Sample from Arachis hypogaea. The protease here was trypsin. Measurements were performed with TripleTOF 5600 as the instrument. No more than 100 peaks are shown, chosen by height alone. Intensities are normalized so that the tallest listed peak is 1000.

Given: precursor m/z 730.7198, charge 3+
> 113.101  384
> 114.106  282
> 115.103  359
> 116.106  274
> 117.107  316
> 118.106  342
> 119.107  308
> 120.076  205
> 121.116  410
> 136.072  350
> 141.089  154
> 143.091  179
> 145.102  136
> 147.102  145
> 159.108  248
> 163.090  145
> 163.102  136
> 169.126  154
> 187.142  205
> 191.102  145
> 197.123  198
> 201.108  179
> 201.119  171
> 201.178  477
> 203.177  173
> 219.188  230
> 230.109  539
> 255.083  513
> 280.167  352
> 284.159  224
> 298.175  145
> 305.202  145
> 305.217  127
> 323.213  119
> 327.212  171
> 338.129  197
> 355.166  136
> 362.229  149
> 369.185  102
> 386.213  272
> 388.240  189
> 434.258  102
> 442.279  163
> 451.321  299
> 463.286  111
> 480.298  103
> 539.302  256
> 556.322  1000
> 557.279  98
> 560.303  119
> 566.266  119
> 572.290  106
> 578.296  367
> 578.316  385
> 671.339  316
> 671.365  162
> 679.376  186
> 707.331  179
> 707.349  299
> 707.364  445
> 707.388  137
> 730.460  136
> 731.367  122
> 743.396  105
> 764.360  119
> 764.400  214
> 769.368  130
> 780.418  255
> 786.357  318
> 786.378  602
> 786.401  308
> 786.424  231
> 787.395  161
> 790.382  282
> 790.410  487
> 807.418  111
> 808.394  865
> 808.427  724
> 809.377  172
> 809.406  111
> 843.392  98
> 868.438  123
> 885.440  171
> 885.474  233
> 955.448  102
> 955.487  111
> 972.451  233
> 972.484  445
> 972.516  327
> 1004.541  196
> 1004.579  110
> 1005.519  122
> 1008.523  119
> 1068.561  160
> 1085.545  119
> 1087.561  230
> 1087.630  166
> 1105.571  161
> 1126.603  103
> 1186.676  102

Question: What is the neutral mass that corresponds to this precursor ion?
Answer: 2189.138 Da, where the mass equals 3 times (m/z − 1.00728).

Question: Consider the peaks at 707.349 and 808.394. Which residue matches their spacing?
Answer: The separation is 101.045, consistent with threonine (T) at residue mass 101.048.

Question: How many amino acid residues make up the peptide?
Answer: Peptide length = 18 residues.

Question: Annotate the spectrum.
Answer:
386.213,y3
556.322,y5
671.339,y6
786.378,y7
885.440,y8
972.484,y9
1085.545,y10
463.286,b2
578.316,b3
707.349,b4
808.394,b5
1105.571,b8
369.185,y3-NH3
539.302,y5-NH3
955.448,y9-NH3
560.303,b3-H2O
790.382,b5-H2O
1087.561,b8-H2O
280.167,int. TPV-H2O
298.175,int. TPV
327.212,int. GIR
114.106,reporter ion
115.103,reporter ion
116.106,reporter ion
117.107,reporter ion
118.106,reporter ion
119.107,reporter ion
121.116,reporter ion

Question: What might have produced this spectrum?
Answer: [+304.2054]-TGDETPVTISVDDGIRPN (99%)

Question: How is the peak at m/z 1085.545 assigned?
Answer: The peak at m/z 1085.545 is the ion y10, which here means the last 10 residues (ISVDDGIRPN), charge 1+.